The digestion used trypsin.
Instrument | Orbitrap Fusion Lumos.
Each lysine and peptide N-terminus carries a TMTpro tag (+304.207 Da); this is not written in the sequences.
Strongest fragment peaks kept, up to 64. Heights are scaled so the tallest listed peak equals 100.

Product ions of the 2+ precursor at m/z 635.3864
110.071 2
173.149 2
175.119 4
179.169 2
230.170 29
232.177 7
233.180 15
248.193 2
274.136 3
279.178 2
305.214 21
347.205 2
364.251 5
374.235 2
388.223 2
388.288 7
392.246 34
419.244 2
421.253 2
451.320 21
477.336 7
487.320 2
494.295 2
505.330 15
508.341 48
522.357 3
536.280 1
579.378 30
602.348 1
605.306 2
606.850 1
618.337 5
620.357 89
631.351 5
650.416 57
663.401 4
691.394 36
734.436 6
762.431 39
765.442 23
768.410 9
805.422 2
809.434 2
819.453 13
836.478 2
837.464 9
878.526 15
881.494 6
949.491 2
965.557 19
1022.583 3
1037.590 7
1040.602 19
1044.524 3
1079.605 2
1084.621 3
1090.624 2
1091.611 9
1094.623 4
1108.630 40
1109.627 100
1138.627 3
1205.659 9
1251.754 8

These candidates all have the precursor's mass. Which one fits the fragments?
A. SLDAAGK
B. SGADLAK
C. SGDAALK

A, i.e. SLDAAGK. Matches among the b and y ions: 12 for A, 5 for B and 4 for C.

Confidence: 0.99
Identified fragments: 451.320 y1, 508.341 y2, 579.378 y3, 650.416 y4, 765.442 y5, 878.526 y6, 392.246 b1, 505.330 b2, 620.357 b3, 691.394 b4, 762.431 b5, 819.453 b6, 487.320 b2-18, 602.348 b3-18, 364.251 a1, 477.336 a2, 663.401 a4, 734.436 a5, 305.214 cleaved tag